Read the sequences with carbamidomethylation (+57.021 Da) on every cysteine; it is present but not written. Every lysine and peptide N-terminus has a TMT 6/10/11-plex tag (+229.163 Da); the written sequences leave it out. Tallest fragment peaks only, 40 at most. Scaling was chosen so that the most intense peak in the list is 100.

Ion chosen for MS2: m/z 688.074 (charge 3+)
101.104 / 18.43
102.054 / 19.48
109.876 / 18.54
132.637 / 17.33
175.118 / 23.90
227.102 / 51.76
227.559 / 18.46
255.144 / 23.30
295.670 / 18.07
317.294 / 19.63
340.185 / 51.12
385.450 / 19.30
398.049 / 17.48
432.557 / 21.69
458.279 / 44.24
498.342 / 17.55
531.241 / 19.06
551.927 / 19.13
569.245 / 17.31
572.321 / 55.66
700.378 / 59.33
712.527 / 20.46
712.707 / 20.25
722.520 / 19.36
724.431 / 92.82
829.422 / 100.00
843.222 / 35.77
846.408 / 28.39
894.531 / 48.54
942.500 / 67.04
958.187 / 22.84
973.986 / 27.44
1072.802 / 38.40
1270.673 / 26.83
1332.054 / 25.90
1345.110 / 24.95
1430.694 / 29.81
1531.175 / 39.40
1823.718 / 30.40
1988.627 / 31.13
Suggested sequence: DINQELLLGIPELLPR (near certain)
Theoretical neutral mass: 2061.2037 Da; Share of listed intensity explained: 50%; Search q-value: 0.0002; Source protein: Trpc4-associated protein (MGAL_10B050070, A0A8B6E2I2); Position in protein: 267-282; Protein's organism: Mytilus galloprovincialis; Neutral mass: 2061.200 Da; Residues whose order the peaks leave open: D1-I2, G9-I10, P11-E12, L13-P15
What each peak is: imm. E 102.054, y1 175.118, internal-PE 227.102, y2-NH3 255.144, internal-IPE 340.185, b2 458.279, y4 498.342, b3 572.321, b4 700.378, y6 724.431, b5 829.422, y8 894.531, b6 942.500

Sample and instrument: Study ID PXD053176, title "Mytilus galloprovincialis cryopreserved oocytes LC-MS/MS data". Sample origin: Mytilus galloprovincialis. The sample: material: oocytes; multiplexed conditions: seawater control, DMSO 1.5 M, ethylene glycol 1.5 M, each cryoprotectant with flash freezing or monitored slow freezing; fraction: 5. The proteins were cleaved with trypsin. These spectra were measured on LTQ Orbitrap Elite.